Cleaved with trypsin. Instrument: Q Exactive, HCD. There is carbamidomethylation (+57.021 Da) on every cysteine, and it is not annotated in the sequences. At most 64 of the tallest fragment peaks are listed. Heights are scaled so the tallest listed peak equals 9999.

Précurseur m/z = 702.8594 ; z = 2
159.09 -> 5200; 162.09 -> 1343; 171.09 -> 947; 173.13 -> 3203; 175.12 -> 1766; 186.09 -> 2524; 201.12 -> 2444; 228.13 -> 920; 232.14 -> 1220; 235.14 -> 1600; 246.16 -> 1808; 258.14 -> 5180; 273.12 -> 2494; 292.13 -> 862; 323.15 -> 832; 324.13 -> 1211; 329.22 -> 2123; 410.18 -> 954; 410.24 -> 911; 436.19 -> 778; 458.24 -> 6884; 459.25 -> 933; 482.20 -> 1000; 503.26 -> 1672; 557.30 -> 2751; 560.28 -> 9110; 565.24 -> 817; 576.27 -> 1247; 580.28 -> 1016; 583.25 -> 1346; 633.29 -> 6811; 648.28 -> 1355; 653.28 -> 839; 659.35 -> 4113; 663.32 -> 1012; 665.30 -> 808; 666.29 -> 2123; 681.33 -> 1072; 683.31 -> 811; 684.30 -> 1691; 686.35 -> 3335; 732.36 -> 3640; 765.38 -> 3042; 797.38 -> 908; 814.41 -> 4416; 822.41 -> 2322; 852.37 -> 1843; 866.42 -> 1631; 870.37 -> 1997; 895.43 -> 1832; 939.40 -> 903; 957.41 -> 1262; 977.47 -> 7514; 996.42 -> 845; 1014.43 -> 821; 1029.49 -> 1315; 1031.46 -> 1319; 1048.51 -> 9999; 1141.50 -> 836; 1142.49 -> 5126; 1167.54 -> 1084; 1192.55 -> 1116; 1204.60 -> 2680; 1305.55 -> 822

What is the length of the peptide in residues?
13 residues in total.

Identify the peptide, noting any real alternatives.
{"SLGVAYQEVPEGR": "confident, 99%"}

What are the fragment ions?
1048.51,y9
977.47,y8
458.24,y4
258.14,b3
814.41,y7
659.35,y12++
686.35,y6
173.13,a2
557.30,y5
1204.60,y11
201.12,b2
175.12,y1
232.14,y2
228.13,int. GVA
410.24,b5-H2O
797.38,y7-NH3
292.13,int. YQ
Another precursor seems to contribute: LTYYTPEYQTK [z=2] - y6 765.38, y7 866.42, y8 1029.49, y9 1192.55